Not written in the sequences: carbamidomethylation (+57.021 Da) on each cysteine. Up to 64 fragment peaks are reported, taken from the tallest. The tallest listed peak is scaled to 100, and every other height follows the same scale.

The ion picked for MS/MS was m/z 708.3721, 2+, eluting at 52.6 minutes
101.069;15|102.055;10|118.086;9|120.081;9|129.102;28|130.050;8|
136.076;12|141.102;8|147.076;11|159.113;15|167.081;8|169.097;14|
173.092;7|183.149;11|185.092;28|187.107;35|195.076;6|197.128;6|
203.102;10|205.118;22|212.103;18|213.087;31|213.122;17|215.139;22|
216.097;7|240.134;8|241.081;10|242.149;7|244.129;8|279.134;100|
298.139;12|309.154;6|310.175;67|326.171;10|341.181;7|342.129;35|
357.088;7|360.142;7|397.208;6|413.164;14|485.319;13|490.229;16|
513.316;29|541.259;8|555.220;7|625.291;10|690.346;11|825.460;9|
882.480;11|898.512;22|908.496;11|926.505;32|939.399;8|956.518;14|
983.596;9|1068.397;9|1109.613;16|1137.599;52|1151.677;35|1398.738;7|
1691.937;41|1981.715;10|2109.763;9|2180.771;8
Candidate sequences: {"VRTGVPSQTPNPY": "90%"}
PTMs: none
Formula: C62H98N18O20
Mass error: +6.5 ppm
Explained intensity: 33%
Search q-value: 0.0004
Organism: Mus musculus
Residues whose order the peaks leave open: V1-V5, P6-Q8, P10-N11, P12-Y13
Ion assignments:
Q immonium: 101.069
Y immonium: 136.076
y2: 279.134
internal-PNP: 309.154
internal-GVPS: 341.181
a5: 485.319
y4: 490.229
b5: 513.316
internal-PSQTPN: 625.291
b8: 825.460
a9: 898.512
b9-H2O: 908.496
b9: 926.505
a11: 1109.613
b11: 1137.599

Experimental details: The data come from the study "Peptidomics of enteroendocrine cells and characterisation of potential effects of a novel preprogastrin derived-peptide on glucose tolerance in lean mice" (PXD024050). The sample under study is from Mus musculus. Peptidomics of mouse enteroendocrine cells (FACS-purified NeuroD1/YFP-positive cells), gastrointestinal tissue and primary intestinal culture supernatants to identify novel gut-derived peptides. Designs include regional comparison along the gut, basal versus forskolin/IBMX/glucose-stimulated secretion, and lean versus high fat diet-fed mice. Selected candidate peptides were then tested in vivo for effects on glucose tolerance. Take into account that no protease digestion was applied to these peptides. Recorded on Q Exactive.